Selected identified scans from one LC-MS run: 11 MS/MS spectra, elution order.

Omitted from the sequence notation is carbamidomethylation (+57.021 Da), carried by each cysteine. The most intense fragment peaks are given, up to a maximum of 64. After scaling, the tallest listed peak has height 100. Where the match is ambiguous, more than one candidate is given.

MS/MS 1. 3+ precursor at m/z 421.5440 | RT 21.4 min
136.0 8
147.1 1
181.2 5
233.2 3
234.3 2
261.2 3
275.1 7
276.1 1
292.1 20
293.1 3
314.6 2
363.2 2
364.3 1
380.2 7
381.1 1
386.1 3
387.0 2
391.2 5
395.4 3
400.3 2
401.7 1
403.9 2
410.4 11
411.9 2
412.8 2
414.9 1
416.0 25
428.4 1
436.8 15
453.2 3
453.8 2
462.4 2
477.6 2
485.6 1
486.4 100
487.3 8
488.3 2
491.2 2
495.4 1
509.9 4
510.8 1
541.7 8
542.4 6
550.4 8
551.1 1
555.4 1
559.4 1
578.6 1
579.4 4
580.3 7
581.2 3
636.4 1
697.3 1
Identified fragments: y5++ 314.6, y6++ 380.2, y7++ 436.8, y8++ 486.4, y9++ 550.4, b2 292.1, b3 391.2, b2-NH3 275.1
Top candidate: YQVLMHQGMR, 99%

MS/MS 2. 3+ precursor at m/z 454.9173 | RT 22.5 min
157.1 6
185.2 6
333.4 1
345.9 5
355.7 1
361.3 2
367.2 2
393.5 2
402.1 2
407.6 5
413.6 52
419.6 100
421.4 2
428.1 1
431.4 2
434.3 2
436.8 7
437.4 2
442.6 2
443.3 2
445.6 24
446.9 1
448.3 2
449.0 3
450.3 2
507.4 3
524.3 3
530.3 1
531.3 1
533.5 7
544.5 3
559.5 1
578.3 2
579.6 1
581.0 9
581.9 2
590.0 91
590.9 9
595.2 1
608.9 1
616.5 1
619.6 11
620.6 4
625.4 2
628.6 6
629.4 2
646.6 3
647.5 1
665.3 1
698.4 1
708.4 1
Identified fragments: y5 578.3, y9++ 533.5, y10++ 590.0, y11++ 646.6, b2 185.2, y10-H2O++ 581.0, a2 157.1
Top candidate: ALIRDESQGFVK, 99%

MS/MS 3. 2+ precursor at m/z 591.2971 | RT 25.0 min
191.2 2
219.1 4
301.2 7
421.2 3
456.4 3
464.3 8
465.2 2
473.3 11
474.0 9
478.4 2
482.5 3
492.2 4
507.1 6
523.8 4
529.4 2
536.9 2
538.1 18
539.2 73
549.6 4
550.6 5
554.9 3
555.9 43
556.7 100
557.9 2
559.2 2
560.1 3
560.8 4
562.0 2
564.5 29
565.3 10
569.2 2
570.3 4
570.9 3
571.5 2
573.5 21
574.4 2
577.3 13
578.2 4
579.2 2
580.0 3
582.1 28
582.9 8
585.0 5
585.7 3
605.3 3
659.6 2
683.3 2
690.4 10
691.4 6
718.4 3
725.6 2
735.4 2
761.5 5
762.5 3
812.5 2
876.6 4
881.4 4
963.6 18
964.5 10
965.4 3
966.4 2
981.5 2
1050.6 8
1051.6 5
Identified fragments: y3 301.2, y4 464.3, y6 690.4, y7 761.5, y8 876.6, y9 963.6, y10 1050.6, b2 219.1, b4 421.2, b5 492.2, b6 605.3, b7 718.4, b8 881.4, y9-H2O++ 473.3, y5 or a6 577.3, precursor-H2O++ 582.1, y4 isotope 465.2, y6 isotope 691.4, y7 isotope 762.5, y9 isotope 964.5, y10 isotope 1051.6
Top candidate: MSSDAILYGPK, 99%

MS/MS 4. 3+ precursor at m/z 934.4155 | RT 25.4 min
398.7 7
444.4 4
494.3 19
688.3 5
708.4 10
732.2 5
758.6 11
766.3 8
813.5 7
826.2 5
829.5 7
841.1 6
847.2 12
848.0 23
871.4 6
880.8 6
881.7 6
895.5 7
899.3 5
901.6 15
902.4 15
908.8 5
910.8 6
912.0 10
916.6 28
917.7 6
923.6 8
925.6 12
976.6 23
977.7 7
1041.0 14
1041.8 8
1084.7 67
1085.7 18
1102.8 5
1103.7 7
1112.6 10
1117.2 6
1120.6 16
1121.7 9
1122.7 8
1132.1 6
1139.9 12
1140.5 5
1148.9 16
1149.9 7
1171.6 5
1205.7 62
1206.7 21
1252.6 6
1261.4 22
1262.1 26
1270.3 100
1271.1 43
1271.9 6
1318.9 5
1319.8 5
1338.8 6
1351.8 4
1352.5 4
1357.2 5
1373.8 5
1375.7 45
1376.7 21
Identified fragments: y4 444.4, y7 813.5, y10 1171.6, y12++ 708.4, y15++ 912.0, y16++ 976.6, y17++ 1041.0, y18++ 1084.7, y19++ 1148.9, y20++ 1205.7, y21++ 1270.3, y22++ 1351.8, y22+++ 901.6, b12++ 758.6, y13++ or y19+++ 766.3, y21+++ or y14++ 847.2, y19-H2O++ or y19-NH3++ 1139.9
Top candidate: VYENQSEEEYDEDNEDQKLPSLK, 99%

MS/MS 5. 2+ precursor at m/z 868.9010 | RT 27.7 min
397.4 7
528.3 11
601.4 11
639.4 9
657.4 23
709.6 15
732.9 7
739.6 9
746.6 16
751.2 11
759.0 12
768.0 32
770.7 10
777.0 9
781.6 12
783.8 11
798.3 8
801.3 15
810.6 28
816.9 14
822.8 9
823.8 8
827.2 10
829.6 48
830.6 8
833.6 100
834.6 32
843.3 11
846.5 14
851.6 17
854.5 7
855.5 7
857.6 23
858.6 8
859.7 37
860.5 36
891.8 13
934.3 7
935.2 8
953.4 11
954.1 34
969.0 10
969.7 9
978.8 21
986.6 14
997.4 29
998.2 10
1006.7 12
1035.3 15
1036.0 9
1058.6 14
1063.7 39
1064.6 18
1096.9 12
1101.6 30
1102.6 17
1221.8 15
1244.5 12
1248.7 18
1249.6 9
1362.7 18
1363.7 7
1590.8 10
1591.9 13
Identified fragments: y3 397.4, y4 528.3, y5 657.4, y7 857.6, y8 986.6, y9 1101.6, y10 1248.7, y11 1362.7, y13++ 768.0, b13++ 739.6, b14 1590.8, y5-H2O 639.4, y13-H2O++ 759.0, precursor-H2O++ 859.7, y7 isotope 858.6, y9 isotope 1102.6, y10 isotope 1249.6, y11 isotope 1363.7
Top candidate: MATANFDESIEMHIK, 99%

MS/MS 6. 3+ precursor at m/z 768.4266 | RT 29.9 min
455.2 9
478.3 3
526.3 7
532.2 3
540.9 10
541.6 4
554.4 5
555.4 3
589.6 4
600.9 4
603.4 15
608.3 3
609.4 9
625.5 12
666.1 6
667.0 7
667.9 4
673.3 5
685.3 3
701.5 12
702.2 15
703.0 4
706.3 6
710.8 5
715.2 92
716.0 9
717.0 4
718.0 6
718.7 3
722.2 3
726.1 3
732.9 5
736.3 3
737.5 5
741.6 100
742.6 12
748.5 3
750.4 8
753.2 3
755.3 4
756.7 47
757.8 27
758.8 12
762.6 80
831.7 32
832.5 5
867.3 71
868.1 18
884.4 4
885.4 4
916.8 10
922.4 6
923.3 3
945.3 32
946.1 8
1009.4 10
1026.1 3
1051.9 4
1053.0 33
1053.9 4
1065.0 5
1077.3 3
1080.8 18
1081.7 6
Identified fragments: y10 1080.8, y10++ 540.9, y11++ 609.4, y13++ 701.5, y15++ 831.7, y16++ 867.3, y17++ 916.8, y18++ 945.3, y19++ 1009.4, y20++ 1053.0, y20+++ 702.2, b5-NH3 455.2, b9-H2O 884.4, b12-H2O++ 603.4, precursor-H2O+++ 762.6, y10 isotope 1081.7
Top candidate: QASQGVAFIALHPGTTLSVIHR, 99%

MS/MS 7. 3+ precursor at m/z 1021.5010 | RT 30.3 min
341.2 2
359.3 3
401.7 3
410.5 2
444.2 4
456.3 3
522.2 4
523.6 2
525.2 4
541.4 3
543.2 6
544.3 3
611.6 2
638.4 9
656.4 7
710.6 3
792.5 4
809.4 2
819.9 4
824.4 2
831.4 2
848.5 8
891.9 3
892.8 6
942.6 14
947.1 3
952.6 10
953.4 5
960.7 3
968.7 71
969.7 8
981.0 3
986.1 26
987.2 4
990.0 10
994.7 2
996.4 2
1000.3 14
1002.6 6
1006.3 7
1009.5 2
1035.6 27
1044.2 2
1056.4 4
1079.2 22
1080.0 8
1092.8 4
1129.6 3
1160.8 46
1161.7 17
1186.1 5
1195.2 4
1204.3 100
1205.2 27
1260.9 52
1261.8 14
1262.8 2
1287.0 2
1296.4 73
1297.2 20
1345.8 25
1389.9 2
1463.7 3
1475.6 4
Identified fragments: y16++ 848.5, y18++ 942.6, y19++ 986.1, y20++ 1035.6, y21++ 1079.2, y22++ 1160.8, y23++ 1204.3, y24++ 1260.9, y25++ 1296.4, y26++ 1345.8, b7 656.4, b6-H2O 525.2, b7-H2O 638.4
Top candidate: IDGSVAISYSVSTSLYGGSVSNAASEEQKR, 90%

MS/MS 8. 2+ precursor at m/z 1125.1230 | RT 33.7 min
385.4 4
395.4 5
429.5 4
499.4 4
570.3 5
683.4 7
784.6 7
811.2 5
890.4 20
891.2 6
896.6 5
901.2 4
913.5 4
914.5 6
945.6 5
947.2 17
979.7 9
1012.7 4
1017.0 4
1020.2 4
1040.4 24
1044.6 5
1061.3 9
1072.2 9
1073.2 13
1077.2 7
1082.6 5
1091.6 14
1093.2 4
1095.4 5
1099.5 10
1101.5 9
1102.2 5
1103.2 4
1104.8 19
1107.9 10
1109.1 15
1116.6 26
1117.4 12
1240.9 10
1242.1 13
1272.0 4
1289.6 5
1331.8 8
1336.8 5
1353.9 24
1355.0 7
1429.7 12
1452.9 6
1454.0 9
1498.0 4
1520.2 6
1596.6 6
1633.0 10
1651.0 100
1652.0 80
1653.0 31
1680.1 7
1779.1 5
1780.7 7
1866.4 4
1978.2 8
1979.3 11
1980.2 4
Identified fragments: y3 385.4, y4 499.4, y5 570.3, y6 683.4, y7 784.6, y8 913.5, y9 1012.7, y11 1240.9, y12 1353.9, y13 1452.9, y15 1651.0, y16 1779.1, y16++ 890.4, y17++ 947.2, y18++ 1040.4, b15 1680.1, b18 1978.2, y15-H2O 1633.0, y12 isotope 1355.0, y15 isotope 1652.0, b18 isotope 1979.3
Top candidate: GLWNKPTVLNNVETLANIPR, 99%

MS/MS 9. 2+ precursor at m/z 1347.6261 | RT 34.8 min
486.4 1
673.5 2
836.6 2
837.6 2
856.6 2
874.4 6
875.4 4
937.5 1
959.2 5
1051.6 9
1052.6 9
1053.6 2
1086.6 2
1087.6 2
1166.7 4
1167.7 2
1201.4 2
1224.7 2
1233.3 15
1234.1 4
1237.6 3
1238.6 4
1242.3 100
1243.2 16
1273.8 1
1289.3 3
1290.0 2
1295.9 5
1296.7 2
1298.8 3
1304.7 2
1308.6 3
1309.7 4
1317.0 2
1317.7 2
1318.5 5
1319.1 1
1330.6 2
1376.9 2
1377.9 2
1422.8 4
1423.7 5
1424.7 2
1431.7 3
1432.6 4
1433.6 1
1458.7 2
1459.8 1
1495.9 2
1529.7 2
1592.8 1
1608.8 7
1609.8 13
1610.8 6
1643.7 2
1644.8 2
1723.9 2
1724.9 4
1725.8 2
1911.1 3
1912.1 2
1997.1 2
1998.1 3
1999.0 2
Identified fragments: y5 673.5, y7 937.5, y8 1051.6, y9 1166.7, y10 1237.6, y11 1308.6, y12 1422.8, y13 1608.8, y14 1723.9, b10 1086.6, b15 1643.7, y22-H2O++ 1289.3, b10 isotope 1087.6, y9 isotope 1167.7, b15 isotope 1644.8
Top candidate: VIPGMAESWDWNAADNTYTFHIR, 90%

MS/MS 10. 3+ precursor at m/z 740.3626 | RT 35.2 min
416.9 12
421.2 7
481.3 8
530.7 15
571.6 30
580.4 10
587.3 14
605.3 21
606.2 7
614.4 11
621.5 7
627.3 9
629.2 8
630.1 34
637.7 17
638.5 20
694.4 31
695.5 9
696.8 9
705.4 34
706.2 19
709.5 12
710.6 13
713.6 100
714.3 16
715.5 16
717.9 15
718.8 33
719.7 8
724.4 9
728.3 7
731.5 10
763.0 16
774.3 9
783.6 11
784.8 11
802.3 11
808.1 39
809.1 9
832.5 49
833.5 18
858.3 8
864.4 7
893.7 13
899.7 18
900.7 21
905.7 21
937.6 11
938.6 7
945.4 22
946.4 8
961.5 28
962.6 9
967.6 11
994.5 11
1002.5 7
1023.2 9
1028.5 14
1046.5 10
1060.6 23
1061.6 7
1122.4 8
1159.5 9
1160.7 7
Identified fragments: y7 832.5, y7++ 416.9, y8 961.5, y8++ 481.3, y9 1060.6, y9++ 530.7, y14++ 808.1, b5 605.3, b8 945.4, b9 1046.5, b10 1159.5, b10++ 580.4, b11++ 630.1, b12++ 694.4, b18++ 1023.2, b10-H2O++ 571.6, b15-H2O++ 864.4, y10++ or b5-H2O 587.3, b5 isotope 606.2, y7 isotope 833.5, b8 isotope 946.4, y8 isotope 962.6, y9 isotope 1061.6
Top candidate: FAEEQPGWTIVEPNFEGIR, 90%

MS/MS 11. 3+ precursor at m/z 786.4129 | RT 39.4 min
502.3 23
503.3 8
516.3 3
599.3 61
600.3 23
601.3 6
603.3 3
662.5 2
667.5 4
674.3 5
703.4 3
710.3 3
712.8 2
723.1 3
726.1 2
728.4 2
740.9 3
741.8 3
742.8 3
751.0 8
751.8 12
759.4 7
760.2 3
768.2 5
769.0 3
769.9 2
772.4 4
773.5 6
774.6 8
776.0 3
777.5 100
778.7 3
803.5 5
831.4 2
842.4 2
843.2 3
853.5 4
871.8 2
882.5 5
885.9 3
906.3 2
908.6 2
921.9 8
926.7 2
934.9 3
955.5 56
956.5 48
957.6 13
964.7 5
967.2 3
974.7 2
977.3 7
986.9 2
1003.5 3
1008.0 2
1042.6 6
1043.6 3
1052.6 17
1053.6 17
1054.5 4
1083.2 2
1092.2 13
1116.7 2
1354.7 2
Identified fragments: y4 516.3, y5 603.3, y6 674.3, y7 803.5, y9 1003.5, y9++ 502.3, y10 1116.7, y14++ 751.0, y18++ 964.7, b13 1354.7, b15++ 777.5, b21++ 1092.2, y11-H2O++ 599.3, y18-H2O++ 955.5
Top candidate: SNEVLAENGIDVISIEASELVR, 90%

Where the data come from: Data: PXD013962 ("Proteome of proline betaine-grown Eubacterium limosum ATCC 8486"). Sample species: Eubacterium limosum. Experimental condition: strain: ATCC 8486; material: cells; medium: defined medium with 50 mM proline betaine; treatment: growth substrate proline betaine. Digestion: trypsin. Measured on Orbitrap Fusion. Fragment m/z values are accurate only to about 0.5.